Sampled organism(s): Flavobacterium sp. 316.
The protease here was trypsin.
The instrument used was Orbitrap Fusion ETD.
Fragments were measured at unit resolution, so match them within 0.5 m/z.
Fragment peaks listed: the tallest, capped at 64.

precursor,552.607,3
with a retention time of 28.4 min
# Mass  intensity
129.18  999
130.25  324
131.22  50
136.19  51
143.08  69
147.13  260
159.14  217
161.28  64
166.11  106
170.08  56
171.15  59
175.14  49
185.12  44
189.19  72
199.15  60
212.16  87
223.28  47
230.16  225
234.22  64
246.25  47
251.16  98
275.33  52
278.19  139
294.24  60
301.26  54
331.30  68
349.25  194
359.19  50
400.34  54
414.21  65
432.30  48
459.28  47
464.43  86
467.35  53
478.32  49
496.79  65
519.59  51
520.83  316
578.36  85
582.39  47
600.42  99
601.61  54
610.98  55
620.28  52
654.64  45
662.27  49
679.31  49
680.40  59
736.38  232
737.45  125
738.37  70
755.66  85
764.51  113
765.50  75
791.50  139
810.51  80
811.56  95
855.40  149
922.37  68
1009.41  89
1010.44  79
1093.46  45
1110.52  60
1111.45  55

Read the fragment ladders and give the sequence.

Since the precursor at m/z 552.607 has charge 3+, its neutral mass is 1654.799 Da.

Stepping through the y ions from the C-terminus, beginning from water plus a proton (19.018):
y1 147.13: +128.11 = K/Q
y2 278.19: +131.06 = M
y3 349.25: +71.06 = A
y4 464.43: +115.18 = D
y5 578.36: +113.93 = N
y6 679.31: +100.95 = T
y7 736.38: +57.07 = G
y8 922.37: +185.99 = W
y9 1009.41: +87.04 = S
y10 1110.52: +101.11 = T
Subtracting the last y ion from MH+: 545.29 = an unassigned stretch

So far the sequence reads <gap 545.29>TSWGTNDAM(K/Q), with masses in place of the unread parts.

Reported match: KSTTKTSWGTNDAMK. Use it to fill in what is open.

545.29 Da is KSTTK, whose residues add up to 545.317.
Whole peptide: calculated 1654.798 Da, measured 1654.799.

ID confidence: high
Peak labels: y1-H2O 129.18, y1 147.13, immonium W 159.14, y3++ 175.14, b2-NH3 199.15, y2 278.19, y3 349.25, b4-H2O 400.34, y4 464.43, y5 578.36, y6 679.31, y7 736.38, y7 13C 737.45, b14++ or y14-H2O++ 755.66, y14++ 764.51, y8 922.37, y9 1009.41, y10-NH3 1093.46, y10 1110.52